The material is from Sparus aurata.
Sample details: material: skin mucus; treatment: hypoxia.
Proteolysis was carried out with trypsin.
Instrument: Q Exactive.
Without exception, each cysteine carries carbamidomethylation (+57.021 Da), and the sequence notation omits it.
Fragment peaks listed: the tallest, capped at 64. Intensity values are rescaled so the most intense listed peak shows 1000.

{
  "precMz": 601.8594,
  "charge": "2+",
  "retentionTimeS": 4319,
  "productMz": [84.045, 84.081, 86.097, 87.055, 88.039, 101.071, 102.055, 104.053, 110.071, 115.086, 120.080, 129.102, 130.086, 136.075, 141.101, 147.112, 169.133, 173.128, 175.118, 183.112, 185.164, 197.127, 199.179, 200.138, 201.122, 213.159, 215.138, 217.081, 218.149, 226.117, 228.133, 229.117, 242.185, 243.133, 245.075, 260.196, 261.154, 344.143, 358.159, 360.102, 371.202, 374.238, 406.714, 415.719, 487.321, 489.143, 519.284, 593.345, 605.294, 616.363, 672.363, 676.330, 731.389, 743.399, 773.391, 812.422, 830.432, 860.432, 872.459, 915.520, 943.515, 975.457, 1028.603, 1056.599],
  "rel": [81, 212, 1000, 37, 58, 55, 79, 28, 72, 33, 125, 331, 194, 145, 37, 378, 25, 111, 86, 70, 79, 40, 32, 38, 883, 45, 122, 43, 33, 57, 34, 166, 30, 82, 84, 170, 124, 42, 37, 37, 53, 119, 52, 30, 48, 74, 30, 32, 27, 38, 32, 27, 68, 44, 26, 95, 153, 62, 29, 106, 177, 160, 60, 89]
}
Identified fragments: 147.11 -> y1 +K, 260.20 -> y2 +L, 371.20 -> b3 +RVD, 672.36 -> b6 +LST, 743.40 -> b7 +A, 830.43 -> b8 +S, 415.72 -> b8^2, 943.52 -> b9 +L, 1056.60 -> b10 +L, 129.10 -> y1-H2O, 130.09 -> y1-NH3, 242.19 -> y2-H2O, 812.42 -> b8-H2O, 406.71 -> b8-H2O^2, 915.52 -> a9, 1028.60 -> a10, 593.35 -> p-NH3^2, 84.08 -> immonium K-NH3, 86.10 -> immonium L/I, 88.04 -> immonium D
Peptide call: RVDLSTASLLK
Estimated probability: 99%
Also possible: none close
PTMs: none; Theoretical neutral mass: 1201.7030 Da; Error: +1.0 ppm; Bonds covered: 6 of 10; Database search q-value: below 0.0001; Protein: Acyl-CoA thioesterase 9, tandem duplicate 1 (ACOT9, A0A671XFC5); Location: 246-256